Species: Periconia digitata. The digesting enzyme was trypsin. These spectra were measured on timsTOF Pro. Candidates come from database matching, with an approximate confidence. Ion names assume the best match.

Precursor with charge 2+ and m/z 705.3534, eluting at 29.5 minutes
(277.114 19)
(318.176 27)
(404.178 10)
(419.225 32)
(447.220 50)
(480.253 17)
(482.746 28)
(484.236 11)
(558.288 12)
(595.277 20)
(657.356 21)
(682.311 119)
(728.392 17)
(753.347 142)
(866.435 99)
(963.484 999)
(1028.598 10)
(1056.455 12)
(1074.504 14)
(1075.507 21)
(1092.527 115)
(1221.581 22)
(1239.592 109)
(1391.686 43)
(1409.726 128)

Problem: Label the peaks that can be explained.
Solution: {"FE internal": 277.11, "b3": 318.18, "a4": 419.23, "b4": 447.22, "y4": 480.25, "PLASD internal": 484.24, "y5": 595.28, "b6": 657.36, "y6": 682.31, "b7": 728.39, "y7": 753.35, "y8": 866.44, "y9": 963.48, "y10-H2O": 1074.50, "b10-H2O": 1075.51, "y10": 1092.53, "y11-H2O": 1221.58, "y11": 1239.59}

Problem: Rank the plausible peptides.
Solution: AVFEPLASDYAAR
Confidence: 0.99

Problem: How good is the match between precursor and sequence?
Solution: Theory gives m/z 705.3566; the error is then -4.6 ppm.